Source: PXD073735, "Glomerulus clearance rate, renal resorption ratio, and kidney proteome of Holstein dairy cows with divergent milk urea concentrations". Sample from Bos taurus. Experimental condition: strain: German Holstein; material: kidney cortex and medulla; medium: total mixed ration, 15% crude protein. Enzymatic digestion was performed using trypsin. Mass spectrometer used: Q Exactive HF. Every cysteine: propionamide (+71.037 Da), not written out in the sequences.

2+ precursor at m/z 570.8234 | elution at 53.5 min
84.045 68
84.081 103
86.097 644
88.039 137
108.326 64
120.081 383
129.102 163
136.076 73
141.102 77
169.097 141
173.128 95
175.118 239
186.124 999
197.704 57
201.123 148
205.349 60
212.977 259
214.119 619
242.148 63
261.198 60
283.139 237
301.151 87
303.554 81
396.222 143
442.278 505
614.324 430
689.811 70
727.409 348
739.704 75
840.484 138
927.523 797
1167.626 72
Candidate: NVSLLGDGPLR 99%
PTMs: none
Calculated mass: 1139.6299 Da
Mass error: +2.1 ppm
Source protein: Proline, glutamate and leucine rich protein 1 (PELP1, E1BDV5)
Protein's organism: Bos taurus
Measured neutral mass: 1139.632 Da
Residues whose order the peaks leave open: N1-V2, G6-D7, G8-L10
Assignments:
| m/z | ion |
|---|---|
| 86.097 | imm. L/I |
| 88.039 | imm. D |
| 173.128 | int SL-CO |
| 175.118 | y1 |
| 186.124 | a2 |
| 201.123 | int SL |
| 214.119 | b2 |
| 283.139 | b3-H2O |
| 301.151 | b3 |
| 396.222 | b4-H2O |
| 442.278 | y4 |
| 614.324 | y6 |
| 727.409 | y7 |
| 840.484 | y8 |
| 927.523 | y9 |